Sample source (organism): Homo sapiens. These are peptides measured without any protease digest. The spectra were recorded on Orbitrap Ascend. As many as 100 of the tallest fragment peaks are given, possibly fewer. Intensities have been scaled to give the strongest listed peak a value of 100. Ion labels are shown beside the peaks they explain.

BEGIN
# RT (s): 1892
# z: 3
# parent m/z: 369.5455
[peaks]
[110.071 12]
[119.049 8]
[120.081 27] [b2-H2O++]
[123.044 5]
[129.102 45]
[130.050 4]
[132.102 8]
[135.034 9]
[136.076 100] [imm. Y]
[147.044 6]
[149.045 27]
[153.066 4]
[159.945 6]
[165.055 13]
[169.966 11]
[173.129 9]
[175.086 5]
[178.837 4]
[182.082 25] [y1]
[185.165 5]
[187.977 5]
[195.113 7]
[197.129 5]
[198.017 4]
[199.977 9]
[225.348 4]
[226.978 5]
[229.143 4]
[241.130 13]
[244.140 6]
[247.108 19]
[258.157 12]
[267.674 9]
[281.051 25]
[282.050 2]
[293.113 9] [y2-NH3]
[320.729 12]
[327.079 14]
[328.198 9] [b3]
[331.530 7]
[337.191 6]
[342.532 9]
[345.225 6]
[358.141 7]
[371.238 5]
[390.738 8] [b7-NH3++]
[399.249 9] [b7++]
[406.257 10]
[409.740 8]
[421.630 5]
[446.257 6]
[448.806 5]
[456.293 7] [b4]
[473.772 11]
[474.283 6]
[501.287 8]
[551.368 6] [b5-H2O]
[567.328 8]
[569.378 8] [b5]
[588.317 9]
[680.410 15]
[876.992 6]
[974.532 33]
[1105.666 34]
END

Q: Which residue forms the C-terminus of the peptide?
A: Tyrosine [Y].

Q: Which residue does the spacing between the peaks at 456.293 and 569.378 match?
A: Peak-to-peak difference 113.085; matches leucine or isoleucine (L/I), residue mass 113.084.

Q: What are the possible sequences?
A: KQAKLVEQY
Est. probability: 99%

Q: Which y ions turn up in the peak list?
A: y1.

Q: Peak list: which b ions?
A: b3, b4, b5 and b7.

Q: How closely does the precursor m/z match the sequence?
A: Calculated m/z: 369.5450; error: +1.4 ppm.